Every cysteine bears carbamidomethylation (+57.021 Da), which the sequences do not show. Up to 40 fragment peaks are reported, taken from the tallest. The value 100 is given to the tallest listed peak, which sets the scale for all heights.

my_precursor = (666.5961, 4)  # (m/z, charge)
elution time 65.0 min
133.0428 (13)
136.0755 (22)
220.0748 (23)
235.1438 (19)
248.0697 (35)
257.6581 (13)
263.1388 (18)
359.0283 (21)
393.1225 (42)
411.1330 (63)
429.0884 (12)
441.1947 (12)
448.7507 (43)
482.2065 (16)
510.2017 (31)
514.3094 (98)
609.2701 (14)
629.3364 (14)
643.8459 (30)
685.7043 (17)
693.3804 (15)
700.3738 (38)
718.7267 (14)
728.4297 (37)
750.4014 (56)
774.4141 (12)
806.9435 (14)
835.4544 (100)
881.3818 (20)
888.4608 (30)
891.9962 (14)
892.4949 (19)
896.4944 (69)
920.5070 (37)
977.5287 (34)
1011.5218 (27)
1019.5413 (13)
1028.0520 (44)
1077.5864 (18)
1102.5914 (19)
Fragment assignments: [(133.0428, "a1"), (136.0755, "imm(Y)"), (220.0748, "a2"), (235.1438, "int(YV-CO)"), (248.0697, "b2"), (257.6581, "y4++"), (263.1388, "int(YV)"), (393.1225, "b3-H2O"), (411.1330, "b3"), (448.7507, "y8++"), (482.2065, "a4"), (510.2017, "b4"), (514.3094, "y4"), (609.2701, "b5"), (629.3364, "y5"), (643.8459, "y11++"), (685.7043, "y19+++"), (693.3804, "y12++"), (700.3738, "y6"), (718.7267, "y20+++"), (750.4014, "y13++"), (806.9435, "y14++"), (835.4544, "y15++"), (881.3818, "b8"), (888.4608, "parent+++"), (891.9962, "y16++"), (892.4949, "y16++ M+1"), (896.4944, "y8"), (920.5070, "y17++"), (977.5287, "y18++"), (1011.5218, "y9"), (1019.5413, "y19-NH3++"), (1028.0520, "y19++"), (1077.5864, "y20++")]
Top candidate: CSYVVTNGLGINVFKDPVADPNKR
ID confidence: near certain
Modifications: only the fixed ones; Elemental formula: C117H187N33O36S; Calculated mass: 2662.3537 Da; Mass error: +0.6 ppm; Matched intensity: 90%; Bonds covered: 17 of 23; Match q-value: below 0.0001; Protein match: Nicotinamide phosphoribosyltransferase (NAMPT, P43490); Organism: Homo sapiens; Neutral mass: 2662.355 Da; Order not shown by the fragments: C1-S2, F14-K15, P17-V18, P21-R24

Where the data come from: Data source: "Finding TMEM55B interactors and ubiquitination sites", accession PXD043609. In terms of species, the sample is from Homo sapiens. Enzyme used for proteolysis: trypsin. The peptide ions were fragmented by HCD; the mass spectrometer was Orbitrap Fusion Lumos.